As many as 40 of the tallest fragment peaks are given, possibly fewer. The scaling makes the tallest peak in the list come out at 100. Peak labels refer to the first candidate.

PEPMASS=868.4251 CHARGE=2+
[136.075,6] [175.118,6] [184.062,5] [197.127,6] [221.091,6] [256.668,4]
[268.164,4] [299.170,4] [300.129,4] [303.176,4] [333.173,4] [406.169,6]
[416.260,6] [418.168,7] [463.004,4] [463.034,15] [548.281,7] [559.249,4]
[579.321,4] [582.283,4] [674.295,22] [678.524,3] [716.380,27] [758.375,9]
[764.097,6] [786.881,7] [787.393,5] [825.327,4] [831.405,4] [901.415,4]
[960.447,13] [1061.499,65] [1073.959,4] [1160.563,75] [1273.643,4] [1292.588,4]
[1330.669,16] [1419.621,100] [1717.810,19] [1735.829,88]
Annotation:
mz,ion
175.118,y1
303.176,y2
416.260,y3
579.321,y4
716.380,y5
831.405,y6
960.447,y7
1061.499,y8
1160.563,y9
1273.643,y10
1330.669,y11
758.375,y13 2+
786.881,y14 2+
221.091,b2
406.169,b4
559.249,b6-NH3
1735.829,precursor
299.170,QGI internal
300.129,GGQG internal
136.075,immonium Y
Ranking:
1) YGGQGIVTEDHYLQR - 99%
Mods: none
Calculated monoisotopic mass: 1734.8325 Da
Mass error: +1.8 ppm
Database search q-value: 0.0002
Neutral mass: 1734.836 Da
Residues the ladder does not order: G3-Q4

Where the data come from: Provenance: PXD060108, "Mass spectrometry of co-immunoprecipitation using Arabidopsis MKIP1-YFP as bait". Biological source: Arabidopsis thaliana. The sample: strain: Col-0; extract: anti-YFP co-immunoprecipitate. Digestion protease: trypsin. Source instrument: Q Exactive. The software merged each recognised isotope cluster into one peak at charge 1.